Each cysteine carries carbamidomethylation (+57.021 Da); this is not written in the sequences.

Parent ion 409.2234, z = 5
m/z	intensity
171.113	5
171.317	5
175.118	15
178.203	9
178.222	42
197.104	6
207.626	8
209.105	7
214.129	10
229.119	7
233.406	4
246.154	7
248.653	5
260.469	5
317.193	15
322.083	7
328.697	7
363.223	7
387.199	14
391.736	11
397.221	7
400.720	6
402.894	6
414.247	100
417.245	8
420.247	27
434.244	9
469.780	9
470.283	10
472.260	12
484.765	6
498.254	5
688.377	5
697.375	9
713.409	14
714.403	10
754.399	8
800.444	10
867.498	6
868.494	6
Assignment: GRPSGK(+114.04)GIVEFSGK(+114.04)PAAR
Conf.: 0.85
Lower-ranked matches: something else, 0.15
Mods: a diglycine remnant of ubiquitin on K6 and a diglycine remnant of ubiquitin on K14 | Chemical formula: C87H144N30O27 | Precursor error: -0.5 ppm | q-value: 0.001 | From protein: Non-POU domain-containing octamer-binding protein (NONO, Q15233) | Taxon: Homo sapiens
What each peak is: int(GI) 171.113 | y1 175.118 | b2-NH3 197.104 | y4²⁺ 207.626 | b2 214.129 | int(VE) 229.119 | y2 246.154 | y3 317.193 | y5²⁺ 328.697 | int(SGK(+114.04)) 387.199 | y4-NH3 397.221 | y7²⁺ 400.720 | y4 414.247 | b8²⁺ 434.244 | b6 697.375 | y6 713.409 | b7 754.399 | y7 800.444

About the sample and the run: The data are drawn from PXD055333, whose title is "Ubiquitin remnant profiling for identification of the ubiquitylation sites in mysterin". Sample source (organism): Homo sapiens. Sample conditions: strain: HEK293T; material: cells; genotype: mysterin RING finger and RZ finger mutant (H4014N/H4509A) overexpression; extract: K-ε-GG ubiquitin remnant peptide enrichment. Protease used: trypsin. The instrument in this experiment was Orbitrap Fusion Lumos; ions were fragmented by HCD.